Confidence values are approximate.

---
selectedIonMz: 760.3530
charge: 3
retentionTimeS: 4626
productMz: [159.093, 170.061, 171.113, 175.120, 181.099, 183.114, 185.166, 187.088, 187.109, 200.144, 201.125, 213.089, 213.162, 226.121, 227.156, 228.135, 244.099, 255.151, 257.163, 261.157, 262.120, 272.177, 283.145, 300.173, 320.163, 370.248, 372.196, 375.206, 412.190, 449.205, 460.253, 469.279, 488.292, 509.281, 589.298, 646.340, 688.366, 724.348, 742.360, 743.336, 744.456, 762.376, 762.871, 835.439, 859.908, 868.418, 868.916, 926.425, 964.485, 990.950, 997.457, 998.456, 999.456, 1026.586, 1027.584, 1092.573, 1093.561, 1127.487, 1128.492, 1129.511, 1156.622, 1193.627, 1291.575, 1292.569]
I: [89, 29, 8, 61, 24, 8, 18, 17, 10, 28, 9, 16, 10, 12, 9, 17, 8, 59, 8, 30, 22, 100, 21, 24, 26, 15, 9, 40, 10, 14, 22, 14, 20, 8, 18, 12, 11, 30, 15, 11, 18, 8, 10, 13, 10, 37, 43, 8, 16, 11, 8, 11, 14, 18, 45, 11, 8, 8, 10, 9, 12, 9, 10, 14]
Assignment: WLEDPDSNETKEFVEAQNK (0.90)
Molecular formula: C99H147N25O37 | Error: -0.8 ppm | Share of listed intensity explained: 36% | Backbone bonds with an ion: 11 of 18 | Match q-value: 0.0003 | Observed mass: 2278.037 Da | Residues whose order the peaks leave open: W1-L2, E3-D4, P5-D6, S7-E9, A16-Q17, N18-K19
Peaks accounted for:
159.093: immonium W
261.157: y2
272.177: a2
300.173: b2
372.196: y3-NH3
460.253: y4
589.298: y5
688.366: y6
762.376: y13++
762.871: y13++ iso1
835.439: y7
859.908: y15-NH3++
868.418: y15++
868.916: y15++ iso1
964.485: y8
1092.573: y9
1193.627: y10

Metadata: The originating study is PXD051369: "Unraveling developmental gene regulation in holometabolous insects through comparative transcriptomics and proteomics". Sampled organism(s): Bombyx mori. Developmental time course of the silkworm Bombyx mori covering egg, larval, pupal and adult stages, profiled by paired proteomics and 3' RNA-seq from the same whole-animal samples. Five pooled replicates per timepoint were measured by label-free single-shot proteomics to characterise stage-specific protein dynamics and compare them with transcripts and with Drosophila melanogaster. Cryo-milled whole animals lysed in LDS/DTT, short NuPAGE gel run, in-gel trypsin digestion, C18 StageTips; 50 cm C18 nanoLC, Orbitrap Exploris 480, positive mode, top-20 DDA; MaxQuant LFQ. The digestion used trypsin. Fragmentation: HCD; instrument: Orbitrap Exploris 480.